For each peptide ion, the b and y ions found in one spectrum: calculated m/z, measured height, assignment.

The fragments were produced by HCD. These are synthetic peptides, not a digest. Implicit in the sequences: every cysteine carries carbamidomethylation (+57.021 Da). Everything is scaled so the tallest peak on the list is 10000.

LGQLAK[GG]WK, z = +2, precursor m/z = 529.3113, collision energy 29
147.113; 1400 = y1,
171.113; 1700 = b2,
299.171; 7402 = b3,
323.687; 200 = y4^2,
333.192; 3601 = y2,
380.229; 100 = y5^2,
412.255; 800 = b4,
444.259; 700 = y6^2,
472.769; 1100 = y7^2,
483.293; 400 = b5,
575.330; 4299 = y3,
646.367; 10000 = y4,
725.430; 700 = b6,
759.451; 8398 = y5,
887.510; 1500 = y6,
911.510; 300 = b7,
944.531; 6001 = y7

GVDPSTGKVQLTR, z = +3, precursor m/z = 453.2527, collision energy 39
157.097; 10000 = b2,
175.119; 3701 = y1,
272.124; 1600 = b3,
276.167; 2200 = y2,
308.692; 100 = y5^2,
372.740; 1700 = y6^2,
389.251; 3401 = y3,
401.251; 3201 = y7^2,
451.775; 2800 = y8^2,
495.291; 4500 = y9^2,
517.309; 6899 = y4,
543.817; 2100 = y10^2,
601.330; 300 = y11^2,
616.378; 7798 = y5,
744.473; 1300 = y6,
801.494; 4500 = y7,
902.542; 2600 = y8,
989.574; 3201 = y9

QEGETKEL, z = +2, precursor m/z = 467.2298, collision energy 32
132.102; 7744 = y1,
258.108; 2676 = b2,
389.239; 6479 = y3,
401.682; 4507 = b7^2,
490.287; 10000 = y4,
676.351; 7041 = y6,
802.358; 2253 = b7

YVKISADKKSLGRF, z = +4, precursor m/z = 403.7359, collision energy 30
166.086; 3000 = y1,
263.139; 700 = b2,
354.214; 1500 = y6^2,
379.209; 3799 = y3,
418.261; 4800 = y7^2,
450.602; 2900 = y12^3,
475.775; 2100 = y8^2,
483.624; 4099 = y13^3,
492.293; 2400 = y4,
511.293; 2900 = y9^2,
554.809; 8398 = y10^2,
579.325; 7700 = y5,
611.351; 10000 = y11^2,
675.399; 2200 = y12^2,
707.420; 3799 = y6

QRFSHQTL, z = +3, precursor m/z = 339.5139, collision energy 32
132.102; 5527 = y1,
285.167; 1184 = b2,
328.667; 5923 = b5^2,
392.696; 3420 = b6^2,
432.235; 1184 = b3,
519.267; 5264 = b4,
656.326; 10000 = b5

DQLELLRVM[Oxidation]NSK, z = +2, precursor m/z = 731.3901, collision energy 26
147.113; 1200 = y1,
234.145; 1400 = y2,
244.093; 6001 = b2,
348.188; 1700 = y3,
357.177; 2200 = b3,
486.219; 2000 = b4,
488.784; 500 = y8^2,
495.223; 1100 = y4,
553.305; 600 = y9^2,
594.292; 1100 = y5,
599.304; 1200 = b5,
609.847; 2700 = y10^2,
614.821; 100 = b10^2,
658.337; 700 = b11^2,
673.877; 10000 = y11^2,
712.388; 800 = b6,
750.393; 2400 = y6,
863.477; 1600 = y7,
868.489; 1400 = b7,
967.557; 1300 = b8,
976.561; 1899 = y8,
1105.603; 1700 = y9,
1114.593; 1000 = b9,
1218.688; 1200 = y10,
1228.635; 900 = b10,
1315.667; 1000 = b11

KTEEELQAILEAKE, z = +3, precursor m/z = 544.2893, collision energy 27
148.060; 7798 = y1,
276.155; 1300 = y2,
295.163; 1700 = y5^2,
347.193; 2600 = y3,
351.705; 1200 = y6^2,
365.685; 1200 = b6^2,
429.714; 2200 = b7^2,
465.232; 3301 = b8^2,
476.235; 3899 = y4,
488.235; 600 = b4,
521.774; 800 = b9^2,
589.319; 10000 = y5,
617.278; 4199 = b5,
702.403; 3601 = y6,
730.362; 4500 = b6,
742.404; 3799 = b13^2,
773.440; 4700 = y7,
858.420; 2700 = b7,
901.499; 700 = y8,
929.457; 6001 = b8,
1042.542; 1000 = b9

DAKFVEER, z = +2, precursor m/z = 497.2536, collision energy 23
175.119; 600 = y1,
187.071; 400 = b2,
304.162; 3101 = y2,
315.166; 1200 = b3,
404.222; 7002 = y6^2,
433.204; 1100 = y3,
439.740; 10000 = y7^2,
462.235; 1899 = b4,
532.273; 3501 = y4,
561.303; 600 = b5,
679.341; 8501 = y5,
690.346; 1700 = b6,
807.436; 700 = y6,
819.388; 300 = b7

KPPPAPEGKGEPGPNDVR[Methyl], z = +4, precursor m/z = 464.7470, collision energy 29
189.135; 1100 = y1,
210.634; 1700 = b4^2,
226.155; 3000 = b2,
288.203; 10000 = y2,
294.679; 100 = b6^2,
307.666; 6401 = y5^2,
323.208; 5000 = b3,
384.704; 1700 = y7^2,
403.230; 2600 = y3,
420.261; 800 = b4,
455.897; 4500 = y13^3,
491.298; 7598 = b5,
517.273; 5000 = y4,
541.783; 100 = y10^2,
544.278; 700 = y16^3,
544.790; 3701 = b11^2,
570.294; 1700 = y11^2,
614.326; 4099 = y5,
621.828; 5801 = b13^2,
634.815; 1200 = y12^2,
671.347; 1600 = y6,
683.341; 3799 = y13^2,
717.393; 400 = b7,
718.860; 200 = y14^2,
767.386; 300 = y15^2,
768.400; 3799 = y7,
774.414; 300 = b8,
864.439; 200 = y17^2,
897.442; 200 = y8,
954.464; 1000 = y9

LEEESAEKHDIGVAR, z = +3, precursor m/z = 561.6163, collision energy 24
175.119; 137 = y1,
243.134; 3152 = b2,
372.177; 548 = b3,
384.212; 548 = y7^2,
402.246; 548 = y4,
448.259; 411 = y8^2,
501.219; 274 = b4,
512.780; 274 = y9^2,
515.330; 685 = y5,
527.246; 411 = b9^2,
548.299; 548 = y10^2,
584.759; 685 = b10^2,
591.815; 1918 = y11^2,
630.357; 548 = y6,
641.302; 685 = b11^2,
656.336; 1781 = y12^2,
720.857; 10000 = y13^2,
767.416; 411 = y7,
785.379; 2876 = y14^2